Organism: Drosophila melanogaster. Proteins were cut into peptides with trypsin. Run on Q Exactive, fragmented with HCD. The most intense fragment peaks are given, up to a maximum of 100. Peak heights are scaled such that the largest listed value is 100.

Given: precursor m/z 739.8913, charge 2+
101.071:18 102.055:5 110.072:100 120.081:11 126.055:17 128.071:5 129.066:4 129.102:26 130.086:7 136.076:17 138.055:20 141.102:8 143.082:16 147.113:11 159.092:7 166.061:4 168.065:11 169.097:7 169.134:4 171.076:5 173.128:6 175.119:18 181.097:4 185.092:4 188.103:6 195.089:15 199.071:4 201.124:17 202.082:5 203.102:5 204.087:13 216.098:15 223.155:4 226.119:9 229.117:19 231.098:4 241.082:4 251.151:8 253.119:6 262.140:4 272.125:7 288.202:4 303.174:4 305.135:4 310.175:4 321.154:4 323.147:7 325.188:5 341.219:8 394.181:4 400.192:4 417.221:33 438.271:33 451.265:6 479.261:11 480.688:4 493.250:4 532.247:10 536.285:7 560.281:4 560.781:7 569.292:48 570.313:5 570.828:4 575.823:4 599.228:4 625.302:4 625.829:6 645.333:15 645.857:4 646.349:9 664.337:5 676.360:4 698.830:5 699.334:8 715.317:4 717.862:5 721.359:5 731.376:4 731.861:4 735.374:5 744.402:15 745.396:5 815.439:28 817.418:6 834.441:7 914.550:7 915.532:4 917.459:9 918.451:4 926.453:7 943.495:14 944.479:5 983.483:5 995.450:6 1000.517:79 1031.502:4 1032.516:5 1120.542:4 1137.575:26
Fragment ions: 175.119 -> y1+; 303.174 -> y2+; 417.221 -> y3+; 532.247 -> y4+; 645.333 -> y5+; 744.402 -> y6+; 815.439 -> y7+; 943.495 -> y8+; 1000.517 -> y9+; 1137.575 -> y10+; 569.292 -> y10++; 625.829 -> y11++; 229.117 -> b2+; 479.261 -> b4+; 536.285 -> b5+; 664.337 -> b6+; 735.374 -> b7+; 834.441 -> b8+; 400.192 -> y3-NH3+; 926.453 -> y8-NH3+; 983.483 -> y9-NH3+; 1120.542 -> y10-NH3+; 560.281 -> y10-H2O++; 560.781 -> y10-NH3++; 817.418 -> b8-NH3+; 201.124 -> a2+; 451.265 -> a4+; 731.376 -> precursor-NH3++; 195.089 -> internal-HG; 223.155 -> internal-IH-CO; 251.151 -> internal-IH; 323.147 -> internal-HGQ; 394.181 -> internal-HGQA; 101.071 -> Imm-Q; 110.072 -> Imm-H
Proposed peptide: DLIHGQAVIDNQR (99%)
Calculated monoisotopic mass: 1477.7637 Da | Precursor mass error: +2.9 ppm | Intensity explained: 55% | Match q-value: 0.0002 | Protein: ADP-ribosylarginine hydrolase CG2909 (CG2909, Q9W2W5) | Observed mass: 1477.768 Da | Stretches of unproven order: D1-L2